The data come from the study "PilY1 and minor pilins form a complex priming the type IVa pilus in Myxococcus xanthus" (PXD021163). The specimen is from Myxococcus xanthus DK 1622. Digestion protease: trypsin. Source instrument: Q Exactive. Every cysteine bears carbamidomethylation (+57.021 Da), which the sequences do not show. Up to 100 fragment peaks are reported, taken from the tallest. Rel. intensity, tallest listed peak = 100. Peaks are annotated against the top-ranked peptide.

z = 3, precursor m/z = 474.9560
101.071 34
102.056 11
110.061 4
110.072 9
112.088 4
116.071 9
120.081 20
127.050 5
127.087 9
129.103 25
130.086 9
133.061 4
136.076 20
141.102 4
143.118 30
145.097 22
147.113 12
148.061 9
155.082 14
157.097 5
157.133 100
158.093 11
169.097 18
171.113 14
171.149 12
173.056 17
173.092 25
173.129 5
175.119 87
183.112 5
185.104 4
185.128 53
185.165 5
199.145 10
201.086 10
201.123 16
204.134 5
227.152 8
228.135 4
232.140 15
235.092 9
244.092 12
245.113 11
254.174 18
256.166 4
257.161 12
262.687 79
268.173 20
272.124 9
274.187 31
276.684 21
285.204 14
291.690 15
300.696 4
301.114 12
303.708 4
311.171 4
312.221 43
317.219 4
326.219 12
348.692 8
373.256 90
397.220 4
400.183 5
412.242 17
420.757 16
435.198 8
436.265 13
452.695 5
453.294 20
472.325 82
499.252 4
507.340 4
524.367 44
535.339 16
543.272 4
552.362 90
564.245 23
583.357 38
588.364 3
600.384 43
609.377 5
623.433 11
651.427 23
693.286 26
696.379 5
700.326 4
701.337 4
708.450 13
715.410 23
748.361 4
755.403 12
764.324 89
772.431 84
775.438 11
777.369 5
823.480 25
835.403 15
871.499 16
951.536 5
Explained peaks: 552.362 (b5+), 373.256 (y3+), 175.119 (y1+), 772.431 (y7+), 472.325 (y4+), 524.367 (a5+), 600.384 (y5+), 583.357 (y5-NH3+), 101.071 (immonium Q), 274.187 (y2+), 143.118 (int(AV-CO)), 129.103 (int(VG-CO)), 823.480 (b8+), 715.410 (y6+), 651.427 (b6+), 276.684 (b5++), 453.294 (b4+), 169.097 (int(PA)), 412.242 (b8++), 173.056 (int(GD)), 535.339 (b5-NH3+), 871.499 (y8+), 171.113 (int(AV)), 285.204 (b2+), 436.265 (b4-NH3+), 708.450 (b7+), 257.161 (y2-NH3+), 301.114 (int(GDQ)), 244.092 (int(DQ)), 755.403 (y7-NH3+), 326.219 (b6++), 171.149 (int(VV-CO)), 623.433 (a6+), 158.093 (y1-NH3+), 199.145 (int(VV)), 272.124 (int(VGD)), 227.152 (b4++), 951.536 (b9+), 400.183 (int(VGDQ)), 157.097 (int(VG)), 256.166 (int(VVG)), 141.102 (int(PA-CO)), 112.088 (immonium R-NH3), 300.696 (y5++), 228.135 (int(QV))
Proposed peptide: KRPAVVGDQVVVR
Match probability: 99%
Modified residues: none
Elemental formula: C62H111N21O17
Mass error: -0.4 ppm
Explained intensity: 56%
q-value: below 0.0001
Organism: Myxococcus xanthus
Observed mass: 1421.846 Da
Residues the ladder does not order: K1-R2, P3-A4